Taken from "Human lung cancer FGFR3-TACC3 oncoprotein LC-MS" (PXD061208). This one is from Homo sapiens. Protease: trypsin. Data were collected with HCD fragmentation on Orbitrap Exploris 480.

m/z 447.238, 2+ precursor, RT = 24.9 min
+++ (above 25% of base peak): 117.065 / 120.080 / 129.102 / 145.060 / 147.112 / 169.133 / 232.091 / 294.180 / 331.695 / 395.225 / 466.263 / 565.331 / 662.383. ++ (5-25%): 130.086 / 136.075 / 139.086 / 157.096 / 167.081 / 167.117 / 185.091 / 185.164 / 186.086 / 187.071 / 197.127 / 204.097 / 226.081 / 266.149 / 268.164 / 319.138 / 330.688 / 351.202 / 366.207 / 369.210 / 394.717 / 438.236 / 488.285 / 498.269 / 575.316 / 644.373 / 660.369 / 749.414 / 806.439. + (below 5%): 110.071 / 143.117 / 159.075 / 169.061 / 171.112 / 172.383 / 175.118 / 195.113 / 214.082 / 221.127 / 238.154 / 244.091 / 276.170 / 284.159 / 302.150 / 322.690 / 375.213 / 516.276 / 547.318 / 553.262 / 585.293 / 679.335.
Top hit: SGSPVATFK, 99%
Modifications: none
Monoisotopic mass: 892.4654 Da
Matched intensity: 85%
Bond coverage: 8 of 8
Protein match: Glutamate-rich WD repeat-containing protein 1 (GRWD1, Q9BQ67)
Location: 342-350
Ions assigned:
117.065  a2
120.080  immonium F
129.102  y1-H2O
130.086  y1-NH3
143.117  int(VA-CO)
145.060  b2
147.112  y1
157.096  int(SP-CO)
167.081  int(SP-H2O)
169.133  int(PV-CO)
171.112  int(VA)
185.091  int(SP)
197.127  int(PV)
204.097  a3
214.082  b3-H2O
232.091  b3
266.149  int(SPV-H2O)
268.164  int(PVA)
276.170  y2-H2O
284.159  int(SPV)
294.180  y2
322.690  y6-H2O²⁺
331.695  y6²⁺
366.207  y7-H2O²⁺
369.210  int(PVAT)
375.213  y7²⁺
394.717  y8-H2O²⁺
395.225  y3
438.236  precursor-H2O²⁺
466.263  y4
516.276  int(PVATF)
547.318  y5-H2O
565.331  y5
644.373  y6-H2O
662.383  y6
749.414  y7
806.439  y8